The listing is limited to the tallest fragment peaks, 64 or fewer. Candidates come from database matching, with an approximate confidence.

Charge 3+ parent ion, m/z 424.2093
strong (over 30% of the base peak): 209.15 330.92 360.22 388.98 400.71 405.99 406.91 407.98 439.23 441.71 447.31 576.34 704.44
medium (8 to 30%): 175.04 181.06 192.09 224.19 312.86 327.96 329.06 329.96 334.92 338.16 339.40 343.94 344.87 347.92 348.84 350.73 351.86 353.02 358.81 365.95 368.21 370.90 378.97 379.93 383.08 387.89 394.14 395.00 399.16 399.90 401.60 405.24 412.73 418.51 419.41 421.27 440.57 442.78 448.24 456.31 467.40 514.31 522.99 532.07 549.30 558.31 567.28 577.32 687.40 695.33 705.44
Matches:
1) AHETQQESGKR: 99%
Mass error: -0.1 ppm | Explained intensity: 36% | Bond coverage: 8 of 10 | Neutral mass: 1269.606 Da
Peak identities: 209.15 -> b2+, 338.16 -> b3+, 360.22 -> y3+, 400.71 -> y10+++, 412.73 -> b7++, 439.23 -> b4+, 447.31 -> y4+, 448.24 -> y4+ isotope, 456.31 -> b8++, 467.40 -> y8++, 532.07 -> y9++, 567.28 -> b5+, 576.34 -> y5+, 577.32 -> y5+ isotope, 695.33 -> b6+, 704.44 -> y6+, 705.44 -> y6+ isotope

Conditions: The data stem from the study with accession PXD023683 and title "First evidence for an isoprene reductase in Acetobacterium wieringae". Pooled cell aggregates bead-beaten, 30 kDa filter washed, FASP with DTT/iodoacetamide and trypsin; nanoLC C18 30 min gradient, Orbitrap Fusion Lumos positive ESI data-dependent acquisition, label-free. The sample: organism: enrichment culture (Acetobacterium wieringae and Comamonas sp.); material: cells; medium: H2/bicarbonate minimal medium; treatment: isoprene; time: 10 days. Digestion of the proteins employed trypsin. Acquired on Orbitrap Fusion Lumos with HCD. Fragments were measured at unit resolution, so match them within 0.5 m/z.